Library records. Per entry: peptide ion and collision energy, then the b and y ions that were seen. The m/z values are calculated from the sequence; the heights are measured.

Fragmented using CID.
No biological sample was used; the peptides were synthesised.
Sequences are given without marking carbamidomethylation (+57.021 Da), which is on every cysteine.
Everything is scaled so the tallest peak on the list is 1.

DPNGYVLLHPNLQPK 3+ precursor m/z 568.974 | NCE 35
213.087;0.053 <b2>|244.166;0.053 <y2>|327.130;0.035 <b3>
348.706;0.070 <y6²⁺>|372.224;0.018 <y3>|384.151;0.070 <b4>
417.235;0.105 <y7²⁺>|473.777;0.175 <y8²⁺>|485.308;0.053 <y4>
505.259;0.105 <b9²⁺>|547.215;0.281 <b5>|553.785;0.105 <b10²⁺>
579.853;0.333 <y10²⁺>|599.351;0.070 <y5>|646.283;0.088 <b6>
661.385;0.421 <y11²⁺>|667.349;0.088 <b12²⁺>|689.896;1.000 <y12²⁺>
696.404;0.421 <y6>|731.378;0.105 <b13²⁺>|746.917;0.631 <y13²⁺>
759.367;0.053 <b7>|779.904;0.088 <b14²⁺>|795.444;0.070 <y14²⁺>
833.463;0.070 <y7>|872.451;0.035 <b8>|946.547;0.018 <y8>
1009.510;0.018 <b9>

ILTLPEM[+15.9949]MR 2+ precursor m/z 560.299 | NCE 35
227.175;0.121 <b2>|328.223;0.138 <b3>|340.149;0.086 <y5²⁺>
396.691;0.034 <y6²⁺>|441.307;0.224 <b4>|447.215;0.207 <y7²⁺>
503.757;0.069 <y8²⁺>|538.360;0.034 <b5>|679.290;1.000 <y5>
792.374;0.155 <y6>|893.422;0.552 <y7>

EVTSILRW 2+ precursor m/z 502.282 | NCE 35
205.097;0.360 <y1>|229.118;0.080 <b2>|330.166;0.030 <b3>
361.198;0.500 <y2>|388.227;0.210 <y6²⁺>|400.237;0.040 <b7²⁺>
417.198;0.020 <b4>|474.282;1.000 <y3>|530.282;0.080 <b5>
587.366;0.220 <y4>|643.366;0.040 <b6>|674.398;0.200 <y5>
775.446;0.300 <y6>|799.467;0.360 <b7>

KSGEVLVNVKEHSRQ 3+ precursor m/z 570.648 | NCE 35
216.134;0.010 <b2>|328.659;0.010 <y5²⁺>|390.210;0.040 <y3>
392.707;0.030 <y6²⁺>|442.241;0.020 <y7²⁺>|499.262;0.040 <y8²⁺>
501.267;0.020 <b5>|527.268;0.110 <y4>|527.816;0.090 <b10²⁺>
548.797;0.050 <y9²⁺>|592.338;0.040 <b11²⁺>|605.339;0.030 <y10²⁺>
614.351;0.020 <b6>|654.873;0.100 <y11²⁺>|656.311;0.160 <y5>
660.867;0.030 <b12²⁺>|713.419;0.030 <b7>|719.394;0.040 <y12²⁺>
747.905;0.250 <y13²⁺>|782.434;0.190 <b14²⁺>|784.406;0.070 <y6>
791.421;1.000 <y14²⁺>|827.462;0.040 <b8>|883.474;0.010 <y7>
926.531;0.040 <b9>|997.517;0.020 <y8>|1096.586;0.010 <y9>

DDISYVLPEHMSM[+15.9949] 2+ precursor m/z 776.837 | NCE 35
344.145;0.020 <b3>|431.177;0.020 <b4>|521.185;0.020 <y4>
594.241;0.030 <b5>|605.268;0.020 <y10²⁺>|650.227;0.020 <y5>
661.810;0.030 <y11²⁺>|693.309;0.250 <b6>|694.314;0.070 <b12²⁺>
747.280;1.000 <y6>|806.393;0.340 <b7>|860.364;0.410 <y7>
903.446;0.020 <b8>|959.432;0.200 <y8>|1032.488;0.010 <b9>
1122.496;0.060 <y9>|1169.547;0.010 <b10>|1209.528;0.060 <y10>
1300.588;0.030 <b11>|1387.620;0.040 <b12>

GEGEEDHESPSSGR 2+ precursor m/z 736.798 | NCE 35
232.140;0.030 <y2>|244.093;0.030 <b3>|319.172;0.030 <y3>
360.170;0.030 <y7²⁺>|373.135;0.030 <b4>|406.204;0.020 <y4>
428.699;0.070 <y8²⁺>|442.157;0.020 <b8²⁺>|485.673;0.010 <b9²⁺>
486.212;0.110 <y9²⁺>|502.178;0.010 <b5>|503.257;0.620 <y5>
550.734;0.060 <y10²⁺>|590.289;0.700 <y6>|615.255;0.090 <y11²⁺>
617.205;0.050 <b6>|621.231;0.040 <b12²⁺>|643.766;0.680 <y12²⁺>
708.287;0.040 <y13²⁺>|719.332;1.000 <y7>|754.264;0.230 <b7>
856.391;0.530 <y8>|883.306;0.320 <b8>|970.338;0.410 <b9>
971.418;0.320 <y9>|1100.460;0.120 <y10>|1154.423;0.040 <b11>
1229.503;0.020 <y11>|1298.477;0.040 <b13>

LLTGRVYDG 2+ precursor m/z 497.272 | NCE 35
191.066;0.040 <y2>|227.175;0.240 <b2>|328.223;0.050 <b3>
354.130;0.040 <y3>|384.188;0.110 <y7²⁺>|402.242;0.020 <b7²⁺>
440.730;0.030 <y8²⁺>|453.198;0.040 <y4>|459.756;0.290 <b8²⁺>
541.346;0.020 <b5>|640.414;0.080 <b6>|666.321;0.100 <y6>
767.368;1.000 <y7>|803.477;0.150 <b7>|880.452;0.030 <y8>

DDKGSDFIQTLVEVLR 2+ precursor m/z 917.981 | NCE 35
288.203;0.038 <y2>|359.156;0.051 <b3>|387.271;0.101 <y3>
416.178;0.038 <b4>|479.290;0.038 <y8²⁺>|503.210;0.101 <b5>
516.314;0.291 <y4>|535.832;0.038 <y9²⁺>|554.251;0.025 <b10²⁺>
609.366;0.025 <y10²⁺>|615.382;0.367 <y5>|618.237;0.279 <b6>
660.328;0.025 <b12²⁺>|666.880;0.051 <y11²⁺>|710.396;0.038 <y12²⁺>
724.849;0.051 <b13²⁺>|728.466;0.228 <y6>|738.906;0.076 <y13²⁺>
765.305;0.215 <b7>|774.383;0.190 <b14²⁺>|802.954;0.772 <y14²⁺>
829.514;0.519 <y7>|830.925;0.165 <b15²⁺>|860.467;1.000 <y15²⁺>
878.389;0.367 <b8>|957.573;0.633 <y8>|1006.448;0.114 <b9>
1070.657;0.392 <y9>|1107.495;0.127 <b10>|1217.725;0.646 <y10>
1220.579;0.152 <b11>|1319.648;0.127 <b12>|1332.752;0.228 <y11>
1419.784;0.190 <y12>|1448.690;0.063 <b13>|1476.806;0.430 <y13>
1547.759;0.089 <b14>|1660.843;0.051 <b15>

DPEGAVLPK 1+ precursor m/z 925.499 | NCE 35
357.250;0.030 <y3>|456.318;0.030 <y4>|470.188;0.050 <b5>
569.257;0.160 <b6>|584.377;0.060 <y6>|682.341;0.460 <b7>
713.419;0.030 <y7>|779.393;0.010 <b8>|810.472;1.000 <y8>